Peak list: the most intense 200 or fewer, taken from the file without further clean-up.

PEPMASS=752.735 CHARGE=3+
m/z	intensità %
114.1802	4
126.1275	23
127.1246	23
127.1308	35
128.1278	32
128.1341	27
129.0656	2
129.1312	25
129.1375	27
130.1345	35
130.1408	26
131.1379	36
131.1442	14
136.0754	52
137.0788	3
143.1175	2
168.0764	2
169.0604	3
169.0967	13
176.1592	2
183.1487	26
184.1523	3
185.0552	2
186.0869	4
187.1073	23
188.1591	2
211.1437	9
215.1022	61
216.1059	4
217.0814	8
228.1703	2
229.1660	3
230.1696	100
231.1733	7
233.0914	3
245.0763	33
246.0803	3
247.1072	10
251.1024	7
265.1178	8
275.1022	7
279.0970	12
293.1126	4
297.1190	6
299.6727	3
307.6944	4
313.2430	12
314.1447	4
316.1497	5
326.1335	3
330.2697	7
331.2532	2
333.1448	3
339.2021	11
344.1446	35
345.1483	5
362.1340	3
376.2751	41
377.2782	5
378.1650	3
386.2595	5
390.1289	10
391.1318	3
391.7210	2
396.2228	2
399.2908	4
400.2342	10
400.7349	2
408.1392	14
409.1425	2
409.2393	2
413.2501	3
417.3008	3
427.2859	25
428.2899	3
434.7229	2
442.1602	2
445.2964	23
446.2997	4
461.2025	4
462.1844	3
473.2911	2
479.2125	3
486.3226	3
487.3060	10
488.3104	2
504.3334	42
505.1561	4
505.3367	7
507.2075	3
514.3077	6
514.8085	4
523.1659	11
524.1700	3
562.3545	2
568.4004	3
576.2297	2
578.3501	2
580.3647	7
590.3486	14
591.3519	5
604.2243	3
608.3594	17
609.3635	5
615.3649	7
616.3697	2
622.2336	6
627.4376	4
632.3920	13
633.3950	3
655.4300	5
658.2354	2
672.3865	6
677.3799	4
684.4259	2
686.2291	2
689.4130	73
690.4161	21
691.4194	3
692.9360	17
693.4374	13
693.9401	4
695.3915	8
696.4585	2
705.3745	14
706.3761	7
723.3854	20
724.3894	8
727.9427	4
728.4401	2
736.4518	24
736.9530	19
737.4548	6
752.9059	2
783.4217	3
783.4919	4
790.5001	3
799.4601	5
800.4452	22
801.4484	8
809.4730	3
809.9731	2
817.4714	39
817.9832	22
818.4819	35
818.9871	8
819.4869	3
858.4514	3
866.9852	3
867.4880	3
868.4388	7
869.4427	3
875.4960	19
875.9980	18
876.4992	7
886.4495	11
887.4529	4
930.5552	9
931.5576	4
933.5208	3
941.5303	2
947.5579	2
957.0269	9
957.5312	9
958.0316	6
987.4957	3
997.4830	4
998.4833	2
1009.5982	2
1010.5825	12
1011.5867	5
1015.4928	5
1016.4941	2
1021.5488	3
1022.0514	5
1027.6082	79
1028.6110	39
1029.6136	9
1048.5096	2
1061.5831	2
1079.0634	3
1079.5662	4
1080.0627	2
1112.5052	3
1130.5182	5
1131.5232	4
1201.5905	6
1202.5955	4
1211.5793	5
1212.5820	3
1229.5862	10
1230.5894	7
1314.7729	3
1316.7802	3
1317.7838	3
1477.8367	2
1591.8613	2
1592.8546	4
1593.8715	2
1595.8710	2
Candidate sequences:
- VDEYDYSK[+229.1629]PIQGQQK[+229.1629] - 99%
Modified residues: a TMT 6/10/11-plex tag on K8 and a TMT 6/10/11-plex tag on K15
Calculated mass: 2255.1840 Da
Share of listed intensity explained: 85%
Order not fixed by the main ion series: none
Fragment assignments:
* 376.28 = y1 +K[+229.1629]
* 504.33 = y2 +Q
* 632.39 = y3 +Q
* 689.41 = y4 +G
* 817.47 = y5 +Q
* 409.24 = y5²⁺
* 930.56 = y6 +I
* 1027.61 = y7 +P
* 514.31 = y7²⁺
* 692.94 = y8²⁺ +K[+229.1629]
* 736.45 = y9²⁺ +S
* 817.98 = y10²⁺ +Y
* 875.50 = y11²⁺ +D
* 957.03 = y12²⁺ +Y
* 1021.55 = y13²⁺ +E
* 1079.06 = y14²⁺ +D
* 215.10 = b2 +VD
* 344.14 = b3 +E
* 507.21 = b4 +Y
* 622.23 = b5 +D
* 1229.59 = b8 +YSK[+229.1629]
* 486.32 = y2-H2O
* 487.31 = y2-NH3
* 615.36 = y3-NH3
* 672.39 = y4-NH3
* 800.45 = y5-NH3
* 1010.58 = y7-NH3
* 684.43 = y8-NH3²⁺
* 727.94 = y9-NH3²⁺
* 809.47 = y10-NH3²⁺
* 866.99 = y11-NH3²⁺
* 326.13 = b3-H2O
* 604.22 = b5-H2O
* 1211.58 = b8-H2O
* 187.11 = a2
* 316.15 = a3
* 479.21 = a4
* 1201.59 = a8
* 183.15 = internal PI-CO
* 186.09 = internal QG
* 211.14 = internal PI
* 217.08 = internal DE-CO
* 233.09 = internal YS-H2O
* 245.08 = internal DE
* 251.10 = internal YS
* 265.12 = internal EY-CO
* 275.10 = internal EY-H2O
* 279.10 = internal YD
* 293.11 = internal EY
* 314.14 = internal QGQ
* 339.20 = internal PIQ
* 390.13 = internal DEY-H2O
* 396.22 = internal PIQG
* 408.14 = internal DEY
* 417.30 = internal SK[+229.1629]-CO
* 427.29 = internal SK[+229.1629]-H2O
* 442.16 = internal YDY
* 445.30 = internal SK[+229.1629]
* 523.17 = internal DEYD
* 568.40 = internal K[+229.1629]PI
* 590.35 = internal YSK[+229.1629]-H2O
* 608.36 = internal YSK[+229.1629]
* 655.43 = internal SK[+229.1629]PI
* 696.46 = internal K[+229.1629]PIQ
* 723.39 = internal DYSK[+229.1629]
* 136.08 = Y immonium
* 230.17 = whole tag
* 126.13 = reporter
* 127.12 = reporter
* 127.13 = reporter
* 128.13 = reporter
* 128.13 = reporter
* 129.13 = reporter
* 129.14 = reporter
* 130.13 = reporter
* 130.14 = reporter
* 131.14 = reporter
* 131.14 = reporter
* 137.08 = Y immonium 13C
* 184.15 = internal PI-CO 13C
* 216.11 = b2 13C
* 231.17 = whole tag 13C
* 246.08 = internal DE 13C
* 345.15 = b3 13C
* 377.28 = y1 13C
* 391.13 = internal DEY-H2O 13C
* 409.14 = internal DEY 13C
* 428.29 = internal SK[+229.1629]-H2O 13C
* 446.30 = internal SK[+229.1629] 13C
* 488.31 = y2-NH3 13C
* 505.34 = y2 13C
* 514.81 = y7²⁺ 13C
* 524.17 = internal DEYD 13C
* 591.35 = internal YSK[+229.1629]-H2O 13C
* 609.36 = internal YSK[+229.1629] 13C
* 616.37 = y3-NH3 13C
* 633.40 = y3 13C
* 690.42 = y4 13C
* 691.42 = y4 13C2
* 693.44 = y8²⁺ 13C
* 693.94 = y8²⁺ 13C2
* 724.39 = internal DYSK[+229.1629] 13C
* 728.44 = y9-NH3²⁺ 13C
* 736.95 = y9²⁺ 13C
* 737.45 = y9²⁺ 13C2
* 801.45 = y5-NH3 13C
* 809.97 = y10-NH3²⁺ 13C
* 818.48 = y10²⁺ 13C
* 818.99 = y10²⁺ 13C2
* 819.49 = y10²⁺ 13C3
* 867.49 = y11-NH3²⁺ 13C
* 876.00 = y11²⁺ 13C
* 876.50 = y11²⁺ 13C2
* 931.56 = y6 13C
* 957.53 = y12²⁺ 13C
* 958.03 = y12²⁺ 13C2
* 1011.59 = y7-NH3 13C
* 1022.05 = y13²⁺ 13C
* 1028.61 = y7 13C
* 1029.61 = y7 13C2
* 1079.57 = y14²⁺ 13C
* 1080.06 = y14²⁺ 13C2
* 1202.60 = a8 13C
* 1212.58 = b8-H2O 13C
* 1230.59 = b8 13C

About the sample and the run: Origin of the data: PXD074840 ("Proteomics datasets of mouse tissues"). Sample: Mus musculus. The sample: strain: C57BL/6N; sex: male and female mixed in TMT set. Enzyme used for proteolysis: trypsin. The fragmentation method was HCD, and the measurements were made on Orbitrap Exploris 240.